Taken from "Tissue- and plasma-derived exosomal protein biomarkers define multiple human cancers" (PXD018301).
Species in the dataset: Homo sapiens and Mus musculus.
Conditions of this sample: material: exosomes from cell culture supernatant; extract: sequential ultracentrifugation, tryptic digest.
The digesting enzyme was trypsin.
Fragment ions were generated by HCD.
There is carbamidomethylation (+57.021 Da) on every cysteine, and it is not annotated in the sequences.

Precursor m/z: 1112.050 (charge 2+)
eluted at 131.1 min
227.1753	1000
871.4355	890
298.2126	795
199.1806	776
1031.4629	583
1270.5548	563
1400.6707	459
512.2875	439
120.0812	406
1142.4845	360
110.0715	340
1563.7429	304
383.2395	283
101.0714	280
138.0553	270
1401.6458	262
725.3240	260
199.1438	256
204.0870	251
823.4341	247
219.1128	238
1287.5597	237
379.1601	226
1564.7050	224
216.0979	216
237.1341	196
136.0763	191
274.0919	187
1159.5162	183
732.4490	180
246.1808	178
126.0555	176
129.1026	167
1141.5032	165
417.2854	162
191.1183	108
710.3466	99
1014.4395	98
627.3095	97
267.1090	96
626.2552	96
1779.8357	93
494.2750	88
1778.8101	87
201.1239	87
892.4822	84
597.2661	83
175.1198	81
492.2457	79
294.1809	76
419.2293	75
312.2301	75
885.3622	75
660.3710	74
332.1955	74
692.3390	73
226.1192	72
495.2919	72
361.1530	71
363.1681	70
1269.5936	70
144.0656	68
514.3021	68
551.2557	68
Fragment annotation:
- 101.0714: imm(Q)
- 110.0715: imm(H)
- 120.0812: imm(F)
- 129.1026: y1-18
- 136.0763: imm(Y)
- 191.1183: int(AF-28)
- 199.1806: a2
- 216.0979: int(SQ)
- 219.1128: int(AF)
- 227.1753: b2
- 237.1341: int(HV)
- 246.1808: y2
- 267.1090: int(EH)
- 298.2126: b3
- 332.1955: int(IAF)
- 361.1530: int(SQY-18)
- 363.1681: int(FSQ)
- 379.1601: int(SQY)
- 383.2395: y3
- 419.2293: int(IAFS)
- 492.2457: int(SQYL)
- 494.2750: y4-18
- 512.2875: y4
- 514.3021: b5-18
- 626.2552: int(PFDEH)
- 627.3095: y5
- 660.3710: b6
- 725.3240: int(PFDEHV)
- 823.4341: b7
- 871.4355: y7
- 1014.4395: y8-17
- 1031.4629: y8
- 1141.5032: y9-18
- 1142.4845: y9-17
- 1159.5162: y9
- 1270.5548: y10-17
- 1400.6707: y11
- 1563.7429: y12
- 1778.8101: y14
Assignment: LIAFSQYLQQCPFDEHVK
Confidence: 0.99
Modified residues: only the fixed ones
Molecular formula: C102H151N25O29S
Explained intensity: 76%
Backbone bonds with an ion: 12 of 17
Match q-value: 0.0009
Organism: Bos taurus
Peptide ends: one end was not made by the enzyme